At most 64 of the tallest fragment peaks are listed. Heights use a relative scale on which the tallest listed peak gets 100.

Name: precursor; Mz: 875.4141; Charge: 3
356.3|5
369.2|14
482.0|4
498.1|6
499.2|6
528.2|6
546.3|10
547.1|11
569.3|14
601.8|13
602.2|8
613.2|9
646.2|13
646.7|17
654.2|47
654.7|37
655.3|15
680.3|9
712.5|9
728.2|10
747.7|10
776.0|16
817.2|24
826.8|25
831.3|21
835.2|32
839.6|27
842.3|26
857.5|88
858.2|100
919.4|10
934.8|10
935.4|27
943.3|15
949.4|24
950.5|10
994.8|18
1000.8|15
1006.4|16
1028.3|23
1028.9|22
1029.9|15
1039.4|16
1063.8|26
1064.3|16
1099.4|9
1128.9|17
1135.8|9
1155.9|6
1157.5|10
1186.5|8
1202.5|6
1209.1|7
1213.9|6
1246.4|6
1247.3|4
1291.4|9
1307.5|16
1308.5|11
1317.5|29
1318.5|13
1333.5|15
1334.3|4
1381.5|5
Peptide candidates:
1) AAAAAAAAGMPGQFMPPMFYGVM[Oxidation]PPR - 0.85
2) something else - 0.15
PTMs: oxidation on M23; Molecular formula: C118H178N30O30S4; Calculated monoisotopic mass: 2623.2208 Da; Explained intensity: 37%; Bond coverage: 11 of 25; Taxon: Saccharomyces cerevisiae
Peaks accounted for:
ion	m/z
b5	356.3
y3	369.2
y4-NH3	499.2
b8	569.3
y11++	654.7
y7-H2O	817.2
y7	835.2
y14++	857.5
y16++	934.8
y18++	1028.3
b13	1039.4
y19++	1063.8
y20++	1099.4
b23++	1128.9
b14	1186.5
y11	1307.5
y11 13C	1308.5
b15	1317.5
b15 13C	1318.5

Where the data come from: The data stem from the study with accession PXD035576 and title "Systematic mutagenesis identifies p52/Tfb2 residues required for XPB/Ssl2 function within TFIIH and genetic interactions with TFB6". The analysed material came from Saccharomyces cerevisiae. Experimental condition: material: Rad3-protein A immunoprecipitate (TFIIH) from whole-cell extract; medium: CSM minus leucine; extract: IgG pull-down, TEV elution, trypsin digest. Proteins were digested with trypsin. Instrument | Orbitrap Eclipse. Expect fragment mass errors of up to 0.5 m/z.